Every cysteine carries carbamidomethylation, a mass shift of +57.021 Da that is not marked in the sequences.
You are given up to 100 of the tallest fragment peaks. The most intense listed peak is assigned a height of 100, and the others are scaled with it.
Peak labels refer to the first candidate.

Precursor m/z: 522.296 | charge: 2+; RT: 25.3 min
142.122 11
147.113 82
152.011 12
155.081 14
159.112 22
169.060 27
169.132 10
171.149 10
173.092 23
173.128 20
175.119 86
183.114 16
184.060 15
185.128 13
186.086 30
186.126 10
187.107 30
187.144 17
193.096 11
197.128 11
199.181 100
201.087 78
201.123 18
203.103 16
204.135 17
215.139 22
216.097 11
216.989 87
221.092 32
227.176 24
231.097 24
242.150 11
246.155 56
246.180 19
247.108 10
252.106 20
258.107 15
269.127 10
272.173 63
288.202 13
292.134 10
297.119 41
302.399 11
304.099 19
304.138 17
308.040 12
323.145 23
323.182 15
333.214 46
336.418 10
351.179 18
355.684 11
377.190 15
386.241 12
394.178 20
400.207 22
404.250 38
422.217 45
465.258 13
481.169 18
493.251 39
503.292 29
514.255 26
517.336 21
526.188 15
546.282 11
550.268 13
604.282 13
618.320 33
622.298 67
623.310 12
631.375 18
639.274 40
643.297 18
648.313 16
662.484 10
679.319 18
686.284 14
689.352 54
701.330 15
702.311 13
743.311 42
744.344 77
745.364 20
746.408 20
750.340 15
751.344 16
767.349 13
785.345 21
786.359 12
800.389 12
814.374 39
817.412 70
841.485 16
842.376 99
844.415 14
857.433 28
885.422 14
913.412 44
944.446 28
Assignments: 199.181 (a2), 175.119 (y1), 817.412 (y7), 689.352 (y6), 618.320 (y5), 503.292 (y4), 227.176 (b2), 400.207 (y7-H2O++), 288.202 (y2), 800.389 (y7-NH3)
Top hit: LLQADSQIR - 0.99
PTMs: none; Intensity explained: 17%; Source protein: HECT and RLD domain containing E3 ubiquitin protein ligase family member 6 (HERC6, F1N7C1); Location: 634-642; Protein's organism: Bos taurus; Residues whose order the peaks leave open: S6-Q7

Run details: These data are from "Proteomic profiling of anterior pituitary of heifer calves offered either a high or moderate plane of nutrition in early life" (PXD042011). The sample derives from Bos taurus. Recorded for this sample: material: anterior pituitary; treatment: high plane of nutrition; time: 21 weeks of age. Digestion enzyme: trypsin. Fragment spectra were generated by HCD and measured on Q Exactive HF.